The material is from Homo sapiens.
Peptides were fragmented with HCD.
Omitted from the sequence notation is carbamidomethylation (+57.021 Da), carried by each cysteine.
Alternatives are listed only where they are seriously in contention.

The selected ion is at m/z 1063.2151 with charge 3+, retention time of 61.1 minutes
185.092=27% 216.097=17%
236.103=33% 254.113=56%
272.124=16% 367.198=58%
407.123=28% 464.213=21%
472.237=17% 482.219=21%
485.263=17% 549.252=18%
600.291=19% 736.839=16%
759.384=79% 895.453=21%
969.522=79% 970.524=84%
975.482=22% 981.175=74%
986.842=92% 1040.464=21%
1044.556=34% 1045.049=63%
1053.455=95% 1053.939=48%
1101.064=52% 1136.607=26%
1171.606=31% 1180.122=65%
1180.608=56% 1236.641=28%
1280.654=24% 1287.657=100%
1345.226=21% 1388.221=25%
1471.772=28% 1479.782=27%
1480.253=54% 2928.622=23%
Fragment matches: 549.25 -> y5; 759.38 -> y7 +PL; 969.52 -> y9 +PL; 485.26 -> y9^2; 1044.56 -> y21^2; 1101.06 -> y22^2 +I; 1136.61 -> y23^2 +A; 1180.12 -> y24^2 +S; 1287.66 -> y26^2 +SQ; 1479.78 -> y30^2; 986.84 -> y30^3; 1171.61 -> y24-NH3^2; 254.11 -> int(PSS-H2O); 272.12 -> int(PSS); 472.24 -> int(PSSLS); 970.52 -> y9 13C; 1045.05 -> y21^2 13C
Sequence: (carb)-SVPSSLSQSAINANSHGGPALSLPLPLHAAHN
Match probability: 90%
Elemental formula: C137H219N43O45
Calculated mass: 3186.6170 Da
Error: +2.0 ppm
Explained intensity: 52%
Neutral mass: 3186.623 Da